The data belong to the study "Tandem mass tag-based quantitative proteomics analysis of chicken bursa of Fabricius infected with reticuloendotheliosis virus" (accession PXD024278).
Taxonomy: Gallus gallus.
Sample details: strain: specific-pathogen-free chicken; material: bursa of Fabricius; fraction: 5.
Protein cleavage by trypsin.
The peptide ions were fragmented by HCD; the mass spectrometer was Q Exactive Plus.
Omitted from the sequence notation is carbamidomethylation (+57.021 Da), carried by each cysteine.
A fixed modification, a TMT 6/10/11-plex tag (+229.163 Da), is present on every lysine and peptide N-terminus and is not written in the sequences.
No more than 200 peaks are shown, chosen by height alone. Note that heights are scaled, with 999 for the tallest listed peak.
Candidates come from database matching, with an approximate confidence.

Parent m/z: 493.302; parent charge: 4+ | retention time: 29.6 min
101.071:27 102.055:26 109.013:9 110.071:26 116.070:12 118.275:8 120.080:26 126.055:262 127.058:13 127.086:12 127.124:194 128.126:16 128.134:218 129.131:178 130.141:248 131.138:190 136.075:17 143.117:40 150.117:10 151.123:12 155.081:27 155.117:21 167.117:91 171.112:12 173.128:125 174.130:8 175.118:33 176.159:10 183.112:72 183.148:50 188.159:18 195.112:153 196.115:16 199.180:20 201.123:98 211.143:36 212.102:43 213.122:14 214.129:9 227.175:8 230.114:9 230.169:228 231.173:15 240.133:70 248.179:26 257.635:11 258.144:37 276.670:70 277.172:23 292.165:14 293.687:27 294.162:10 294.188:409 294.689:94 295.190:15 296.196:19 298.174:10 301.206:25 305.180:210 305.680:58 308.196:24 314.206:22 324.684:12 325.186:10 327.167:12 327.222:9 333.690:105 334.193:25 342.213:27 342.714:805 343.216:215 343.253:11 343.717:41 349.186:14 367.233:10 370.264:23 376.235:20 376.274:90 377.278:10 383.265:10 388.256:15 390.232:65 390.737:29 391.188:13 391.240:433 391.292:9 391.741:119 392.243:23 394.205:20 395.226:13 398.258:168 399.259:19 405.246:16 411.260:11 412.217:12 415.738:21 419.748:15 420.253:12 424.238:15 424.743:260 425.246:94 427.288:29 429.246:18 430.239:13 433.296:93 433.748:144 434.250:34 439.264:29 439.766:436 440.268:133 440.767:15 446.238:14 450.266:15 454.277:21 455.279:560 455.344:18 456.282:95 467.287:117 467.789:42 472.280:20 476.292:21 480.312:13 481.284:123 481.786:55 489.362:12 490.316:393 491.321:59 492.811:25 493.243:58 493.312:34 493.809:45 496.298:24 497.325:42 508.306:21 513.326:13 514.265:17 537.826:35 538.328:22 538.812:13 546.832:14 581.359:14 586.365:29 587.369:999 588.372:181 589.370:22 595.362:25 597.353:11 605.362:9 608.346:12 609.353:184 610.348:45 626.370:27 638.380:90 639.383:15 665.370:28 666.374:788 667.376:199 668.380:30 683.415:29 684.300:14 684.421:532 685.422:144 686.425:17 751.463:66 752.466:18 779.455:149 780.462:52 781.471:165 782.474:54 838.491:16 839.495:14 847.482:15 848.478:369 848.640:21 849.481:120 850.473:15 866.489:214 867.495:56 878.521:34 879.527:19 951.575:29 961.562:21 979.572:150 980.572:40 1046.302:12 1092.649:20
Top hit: PAGPGGLSLLPPPPGGK
Estimated probability: 99%
Mods: only the fixed ones; Molecular formula: C86[13C]8H154N20[15N]2O23; Theoretical neutral mass: 1969.1766 Da; Matched intensity: 78%; Cleavages seen: 15 of 16; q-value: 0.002; Protein match: NECAP endocytosis associated 2 (NECAP2, A0A8V0ZDW5); Residues the ladder does not order: P4-G5
Matched peaks:
m/z 127.086: internal GP-28
m/z 127.124: reporter ion
m/z 128.126: reporter ion
m/z 128.134: reporter ion
m/z 129.131: reporter ion
m/z 130.141: reporter ion
m/z 131.138: reporter ion
m/z 143.117: internal GL-28
m/z 155.081: internal GP
m/z 167.117: internal PP-28
m/z 171.112: internal GL
m/z 173.128: internal LS-28
m/z 174.130: internal LS-28 iso1
m/z 183.112: internal LS-18
m/z 183.148: internal LP-28
m/z 195.112: internal PP
m/z 196.115: internal PP iso1
m/z 199.180: internal LL-28
m/z 201.123: internal LS
m/z 211.143: internal LP
m/z 212.102: internal GPG
m/z 227.175: internal LL
m/z 230.169: cleaved tag
m/z 231.173: cleaved tag iso1
m/z 240.133: internal GLS-18
m/z 258.144: internal GLS
m/z 292.165: internal PPP
m/z 294.188: y4^2
m/z 294.689: y4^2 iso1
m/z 295.190: y4^2 iso2
m/z 296.196: internal LSL-18
m/z 308.196: internal LPP
m/z 314.206: internal LSL
m/z 325.186: internal PGGL
m/z 327.222: b1
m/z 342.714: y5^2
m/z 343.216: y5^2 iso1
m/z 343.717: y5^2 iso2
m/z 349.186: internal PPPG
m/z 370.264: a2
m/z 376.274: y1
m/z 377.278: y1 iso1
m/z 391.240: y6^2
m/z 391.741: y6^2 iso1
m/z 392.243: y6^2 iso2
m/z 398.258: b2
m/z 399.259: b2 iso1
m/z 405.246: internal LPPP
m/z 411.260: internal SLLP
m/z 412.217: internal PGGLS
m/z 427.288: a3
m/z 433.296: y2
m/z 439.766: y7^2
m/z 440.268: y7^2 iso1
m/z 440.767: y7^2 iso2
m/z 446.238: internal PPPPG
m/z 455.279: b3
m/z 456.282: b3 iso1
m/z 490.316: y3
m/z 491.321: y3 iso1
m/z 581.359: a5
m/z 587.369: y4
m/z 588.372: y4 iso1
m/z 609.353: b5
m/z 638.380: a6
m/z 639.383: a6 iso1
m/z 666.374: b6
m/z 667.376: b6 iso1
m/z 668.380: b6 iso2
m/z 684.421: y5
m/z 685.422: y5 iso1
m/z 686.425: y5 iso2
m/z 751.463: a7
m/z 752.466: a7 iso1
m/z 779.455: b7
m/z 780.462: b7 iso1
m/z 781.471: y6
m/z 782.474: y6 iso1
m/z 838.491: a8
m/z 839.495: a8 iso1
m/z 848.478: b8-18
m/z 849.481: b8-18 iso1
m/z 866.489: b8
m/z 867.495: b8 iso1
m/z 878.521: y7
m/z 879.527: y7 iso1
m/z 951.575: a9
m/z 961.562: b9-18
m/z 979.572: b9
m/z 980.572: b9 iso1
m/z 1092.649: b10